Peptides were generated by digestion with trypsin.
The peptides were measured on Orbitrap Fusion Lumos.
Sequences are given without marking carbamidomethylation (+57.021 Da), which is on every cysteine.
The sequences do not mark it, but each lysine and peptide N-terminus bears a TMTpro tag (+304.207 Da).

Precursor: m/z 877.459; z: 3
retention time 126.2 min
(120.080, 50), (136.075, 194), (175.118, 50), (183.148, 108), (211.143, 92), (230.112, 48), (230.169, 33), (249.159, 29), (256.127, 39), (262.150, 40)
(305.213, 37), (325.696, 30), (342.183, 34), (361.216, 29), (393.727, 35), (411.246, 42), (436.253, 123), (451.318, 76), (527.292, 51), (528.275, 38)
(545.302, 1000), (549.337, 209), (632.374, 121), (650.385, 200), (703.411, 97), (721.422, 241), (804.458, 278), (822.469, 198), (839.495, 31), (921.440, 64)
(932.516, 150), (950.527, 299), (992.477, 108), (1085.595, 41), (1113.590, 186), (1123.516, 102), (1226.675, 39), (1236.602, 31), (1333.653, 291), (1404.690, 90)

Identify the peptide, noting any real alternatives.
MLTATQYIAPLMANFDPSVSR - 99%

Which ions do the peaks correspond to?
y5 545.302, b6 950.527, y12 1333.653, b5-H2O 804.458, b4 721.422, b2 549.337, b3 650.385, b5 822.469, imm Y 136.075, b7 1113.590, b6-H2O 932.516, b1 436.253, b3-H2O 632.374, internal-PL-CO 183.148, y9 992.477, y10 1123.516, b4-H2O 703.411, internal-PL 211.143, y13 1404.690, y8 921.440, y5-H2O 527.292, y1 175.118, imm F 120.080, internal-TQ 230.112, a7 1085.595, y2 262.150, b8 1226.675, y5-NH3 528.275, whole tag 305.213, internal-PLM 342.183, y11 1236.602, y3 361.216

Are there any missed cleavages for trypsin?
The peptide contains none.

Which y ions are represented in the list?
y1, y2, y3, y5, y8, y9, y10, y11, y12 and y13.

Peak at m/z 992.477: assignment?
The peak at m/z 992.477 is y9: the last 9 residues (ANFDPSVSR), charge 1+.